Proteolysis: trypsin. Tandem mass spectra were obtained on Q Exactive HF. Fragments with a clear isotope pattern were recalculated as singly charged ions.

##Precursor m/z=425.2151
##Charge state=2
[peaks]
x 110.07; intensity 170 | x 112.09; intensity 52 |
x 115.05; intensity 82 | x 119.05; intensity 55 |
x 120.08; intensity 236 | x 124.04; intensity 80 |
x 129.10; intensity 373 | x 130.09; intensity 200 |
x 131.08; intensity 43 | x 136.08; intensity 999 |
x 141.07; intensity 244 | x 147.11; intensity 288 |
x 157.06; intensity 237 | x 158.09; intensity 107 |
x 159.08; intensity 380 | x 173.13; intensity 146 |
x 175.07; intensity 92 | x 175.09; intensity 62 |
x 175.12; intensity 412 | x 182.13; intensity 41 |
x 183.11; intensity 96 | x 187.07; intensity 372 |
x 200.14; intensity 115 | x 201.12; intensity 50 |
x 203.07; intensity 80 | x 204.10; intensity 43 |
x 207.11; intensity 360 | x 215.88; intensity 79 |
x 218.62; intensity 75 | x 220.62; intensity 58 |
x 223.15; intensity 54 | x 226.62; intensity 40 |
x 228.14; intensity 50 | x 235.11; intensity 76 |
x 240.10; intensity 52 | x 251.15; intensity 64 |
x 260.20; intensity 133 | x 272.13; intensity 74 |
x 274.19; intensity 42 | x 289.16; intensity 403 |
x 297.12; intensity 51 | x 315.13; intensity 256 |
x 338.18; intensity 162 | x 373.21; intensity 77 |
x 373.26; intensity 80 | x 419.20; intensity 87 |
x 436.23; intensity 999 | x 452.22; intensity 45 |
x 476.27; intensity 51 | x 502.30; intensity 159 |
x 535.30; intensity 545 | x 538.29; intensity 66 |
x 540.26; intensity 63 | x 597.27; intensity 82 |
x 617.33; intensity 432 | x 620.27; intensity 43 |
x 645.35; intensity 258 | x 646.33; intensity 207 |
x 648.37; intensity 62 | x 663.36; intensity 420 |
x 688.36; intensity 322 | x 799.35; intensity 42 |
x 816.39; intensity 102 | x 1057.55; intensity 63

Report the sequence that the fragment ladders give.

The precursor at m/z 425.2151, charge 2+, has a neutral mass of 848.416 Da.

The y series is read from the C-terminus and starts from water plus a proton (19.018):
y1 175.12: +156.10 = R
y? 289.16: +114.04 = maybe N, or G + G
y? 436.23: +147.07 = F
y? 535.30: +99.07 = V
y? 663.36: +128.06 = Q
The last y ion falls 186.06 short of MH+, which corresponds to tentatively W, or A + D, or E + G, order unknown

b series, read from the N-terminus, starting from a proton (1.007):
b? 187.07: +186.06 = tentatively W, or A + D, or E + G, order unknown
b? 315.13: +128.06 = Q

These steps get as far as <186.06>QVF<114.04>R, leaving the gaps open.

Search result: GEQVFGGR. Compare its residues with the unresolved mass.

GE weighs 186.064, for the gap of 186.06.
GG weighs 114.043, for the gap of 114.04.
Total: 848.414 Da calculated, 848.416 Da from the precursor.

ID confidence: 99%
Peak assignments: 175.12 = y1 +R; 289.16 = y3 +GG; 436.23 = y4 +F; 218.62 = y4^2+; 535.30 = y5 +V; 663.36 = y6 +Q; 187.07 = b2 +GE; 315.13 = b3 +Q; 158.09 = y1-17; 272.13 = y3-17; 419.20 = y4-17; 646.33 = y6-17; 297.12 = b3-18; 159.08 = a2; 115.05 = internal GG; 200.14 = internal QV-28; 228.14 = internal QV; 112.09 = immonium R-17; 120.08 = immonium F